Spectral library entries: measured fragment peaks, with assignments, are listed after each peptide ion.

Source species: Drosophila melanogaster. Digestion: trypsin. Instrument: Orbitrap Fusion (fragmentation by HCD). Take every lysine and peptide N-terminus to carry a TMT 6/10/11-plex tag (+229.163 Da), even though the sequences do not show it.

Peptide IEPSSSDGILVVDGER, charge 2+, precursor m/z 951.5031
158.092: 46 <y1-NH3> | 173.149: 22 | 175.119: 267 <y1> | 176.159: 32 | 186.153: 26 | 187.071: 21 <internal-GE> |
188.159: 37 | 230.169: 707 <tag ion> | 248.180: 23 | 284.196: 22 <internal-GIL> | 315.258: 279 <a1> | 326.145: 73 |
342.269: 38 | 343.253: 346 <b1> | 344.155: 46 <y3-NH3> | 361.182: 999 <y3> | 376.274: 40 | 444.300: 182 <a2> |
459.182: 46 <y4-NH3> | 472.295: 557 <b2> | 474.182: 34 <internal-PSSSD> | 476.208: 47 <y4> | 501.749: 22 | 569.348: 24 <b3> |
575.276: 54 <y5> | 616.292: 30 | 644.287: 29 | 656.379: 36 <b4> | 674.345: 44 <y6> | 715.418: 21 <a5> |
725.402: 20 <b5-H2O> | 743.411: 35 <b5> | 757.370: 18 | 787.428: 42 <y7> | 943.000: 35 | 945.470: 157 <b7> |
957.534: 418 <y9> | 1002.491: 173 <b8> | 1072.557: 27 <y10> | 1087.579: 47 <a9> | 1115.574: 115 <b9> | 1159.592: 23 <y11> |
1160.595: 27 <y11+i> | 1228.660: 69 <b10> | 1246.624: 27 <y12> | 1247.628: 27 <y12+i> | 1327.726: 32 <b11> | 1328.727: 34 <b11+i> |
1333.655: 25 <y13> | 1334.660: 37 <y13+i> | 1412.695: 19 <y14-H2O> | 1413.696: 30 <y14-H2O+i> | 1430.708: 208 <y14> | 1431.710: 298 <y14+i> |
1541.830: 34 <b13> | 1542.738: 27 | 1542.837: 53 <b13+i> | 1559.749: 51 <y15> | 1560.754: 68 <y15+i> | 1673.839: 27 |
1727.855: 22 | 1743.869: 21 | 1744.870: 59 | 1745.872: 87
Estimated probability: 99%

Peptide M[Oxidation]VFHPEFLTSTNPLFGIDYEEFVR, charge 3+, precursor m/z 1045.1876
120.081: 167 <imm. F> | 175.119: 290 <y1> | 183.149: 242 <internal-PL-CO> | 199.107: 119 <internal-PE-CO> | 211.143: 147 <internal-PL> | 227.102: 434 <internal-PE> |
230.169: 400 <tag ion> | 291.133: 104 | 313.206: 78 | 329.238: 73 | 346.175: 107 | 348.704: 139 |
358.264: 152 | 366.706: 180 | 374.170: 487 <internal-PEF> | 376.274: 231 | 377.204: 108 <b1> | 380.703: 300 <b4²⁺> |
412.274: 176 <b2-CH4SO> | 415.232: 71 <internal-PLFG> | 421.254: 210 <y3> | 447.754: 200 | 461.751: 495 | 476.273: 203 <b2> |
479.753: 206 | 487.253: 99 <internal-PEFL> | 493.750: 733 <b6²⁺> | 521.288: 144 | 531.347: 100 | 535.285: 342 |
550.297: 270 <y4> | 553.287: 336 | 559.342: 509 <b3-CH4SO> | 567.284: 541 <b7²⁺> | 570.290: 86 | 591.827: 159 |
602.441: 98 | 609.829: 73 | 623.341: 431 <b3> | 623.826: 276 <b8²⁺> | 633.346: 156 | 665.344: 212 <b9-H2O²⁺> |
668.406: 478 | 696.401: 999 <b4-CH4SO> | 699.856: 97 | 732.405: 232 <a4> | 750.881: 88 | 760.399: 849 <b4> |
842.402: 942 <y6> | 922.495: 92 <b6-CH4SO> | 957.429: 277 <y7> | 1013.584: 85 | 1061.543: 131 | 1069.567: 82 <b7-CH4SO> |
1070.511: 106 <y8> | 1127.533: 613 <y9> | 1274.601: 528 <y10> | 1387.680: 112 <y11> | 1388.686: 129 <y11+i> | 1484.737: 559 <y12> |
1485.740: 641 <y12+i> | 1598.781: 99 <y13> | 1700.828: 96 | 1787.861: 86
Estimated probability: 99%

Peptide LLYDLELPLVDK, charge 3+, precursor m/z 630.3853
136.075: 27 <imm. Y> | 142.086: 34 | 173.389: 19 | 176.159: 15 | 183.149: 406 <internal-LP-CO> | 185.164: 27 |
188.159: 11 | 201.123: 24 <internal-DL-CO> | 211.143: 294 <internal-LP> | 215.138: 15 <internal-LE-CO> | 229.117: 11 <internal-DL> | 230.169: 276 <tag ion> |
243.133: 34 <internal-LE> | 279.097: 15 <internal-YD> | 310.211: 40 <internal-PLV> | 315.258: 47 <a1> | 343.253: 187 <b1> | 376.274: 583 <y1> |
400.756: 144 <y5²⁺> | 425.238: 30 <internal-PLVD> | 428.341: 34 <a2> | 456.337: 234 <b2> | 491.301: 638 <y2> | 590.369: 720 <y3> |
591.404: 20 <a3> | 619.400: 136 <b3> | 662.442: 24 | 703.453: 316 <y4> | 734.426: 999 <b4> | 782.495: 18 <y5-H2O> |
800.506: 540 <y5> | 819.514: 35 <a5> | 847.510: 412 <b5> | 913.591: 19 <y6> | 932.564: 12 | 948.558: 143 <a6> |
976.552: 866 <b6> | 1061.639: 29 <a7> | 1062.646: 37 <a7+i> | 1089.635: 159 <b7> | 1090.639: 163 <b7+i>
Estimated probability: 99%